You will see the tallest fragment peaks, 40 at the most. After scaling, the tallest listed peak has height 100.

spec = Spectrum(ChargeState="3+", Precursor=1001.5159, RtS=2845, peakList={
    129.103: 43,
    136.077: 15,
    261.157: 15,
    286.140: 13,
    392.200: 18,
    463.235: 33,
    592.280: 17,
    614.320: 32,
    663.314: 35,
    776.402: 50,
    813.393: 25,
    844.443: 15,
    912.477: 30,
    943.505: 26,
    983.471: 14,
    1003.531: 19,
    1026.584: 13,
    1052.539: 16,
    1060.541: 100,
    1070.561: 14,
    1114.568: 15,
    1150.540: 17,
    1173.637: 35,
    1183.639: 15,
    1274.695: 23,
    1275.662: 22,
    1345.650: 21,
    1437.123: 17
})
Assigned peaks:
1060.541 → y10
776.402 → y7
129.103 → y1-H2O
1173.637 → y11
663.314 → y6
463.235 → y4
614.320 → b5
912.477 → b8
1274.695 → y12
1003.531 → y9
392.200 → y3
592.280 → y5
1052.539 → b10-H2O
261.157 → y2
1183.639 → b11
1070.561 → b10
Leading candidate: DQKEIAQVGTISANSDATIGNIIAEAMNK
Estimated confidence: very high
Modified residues: none
Monoisotopic mass: 3001.5026 Da
Precursor mass error: +7.7 ppm
Residues whose order the peaks leave open: D1-I5, A6-V8, G9-T10, S12-A17, N21-I22, N28-K29

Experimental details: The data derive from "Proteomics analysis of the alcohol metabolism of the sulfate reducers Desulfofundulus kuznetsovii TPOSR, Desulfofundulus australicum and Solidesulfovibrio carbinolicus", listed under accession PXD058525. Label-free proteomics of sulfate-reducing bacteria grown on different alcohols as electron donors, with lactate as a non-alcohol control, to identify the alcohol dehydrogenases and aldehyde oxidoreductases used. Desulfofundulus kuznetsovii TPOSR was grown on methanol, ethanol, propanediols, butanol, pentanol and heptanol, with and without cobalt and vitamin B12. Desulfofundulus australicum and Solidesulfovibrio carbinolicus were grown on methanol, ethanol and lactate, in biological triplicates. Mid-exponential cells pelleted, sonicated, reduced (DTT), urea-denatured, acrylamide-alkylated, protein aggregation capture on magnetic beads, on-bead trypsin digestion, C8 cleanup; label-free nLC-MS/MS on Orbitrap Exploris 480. The peptides come from proteins digested with trypsin. These are HCD spectra acquired on Orbitrap Exploris 480.